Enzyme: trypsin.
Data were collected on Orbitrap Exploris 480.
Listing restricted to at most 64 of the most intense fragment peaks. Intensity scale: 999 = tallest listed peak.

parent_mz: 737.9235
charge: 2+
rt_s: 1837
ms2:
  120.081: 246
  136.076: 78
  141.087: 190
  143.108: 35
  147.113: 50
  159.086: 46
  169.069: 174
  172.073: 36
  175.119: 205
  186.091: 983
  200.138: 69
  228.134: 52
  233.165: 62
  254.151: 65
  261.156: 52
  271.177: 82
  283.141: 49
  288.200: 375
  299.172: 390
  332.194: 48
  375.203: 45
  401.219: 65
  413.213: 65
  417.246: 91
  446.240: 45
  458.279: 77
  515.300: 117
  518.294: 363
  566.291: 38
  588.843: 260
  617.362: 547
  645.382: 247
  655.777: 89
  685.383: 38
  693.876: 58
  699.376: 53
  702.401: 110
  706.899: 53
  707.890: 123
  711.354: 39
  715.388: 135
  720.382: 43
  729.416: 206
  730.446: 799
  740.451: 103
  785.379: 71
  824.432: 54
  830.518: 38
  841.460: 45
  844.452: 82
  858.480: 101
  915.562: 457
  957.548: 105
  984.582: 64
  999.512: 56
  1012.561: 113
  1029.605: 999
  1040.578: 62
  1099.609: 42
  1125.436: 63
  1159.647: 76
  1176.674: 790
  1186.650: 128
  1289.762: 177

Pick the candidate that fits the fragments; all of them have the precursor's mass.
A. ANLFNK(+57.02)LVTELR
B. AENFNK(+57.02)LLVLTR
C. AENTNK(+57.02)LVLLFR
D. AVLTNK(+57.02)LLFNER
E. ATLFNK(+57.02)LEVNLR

A, namely ANLFNK(+57.02)LVTELR.

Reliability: 0.90
Peak assignments: immonium F = 120.08, y1 = 175.12, int(NL-CO) = 200.14, int(NL) = 228.13, a3 = 271.18, y2 = 288.20, b3 = 299.17, int(NLF) = 375.20, y3 = 417.25, b4 = 446.24, y4 = 518.29, y9(2+) = 588.84, y5 = 617.36, y10(2+) = 645.38, y11(2+) = 702.40, parent-NH3(2+) = 729.42, y6 = 730.45, b7-NH3 = 841.46, b7 = 858.48, y7 = 915.56, b8 = 957.55, y8 = 1029.61, y9-NH3 = 1159.65, y9 = 1176.67, y10 = 1289.76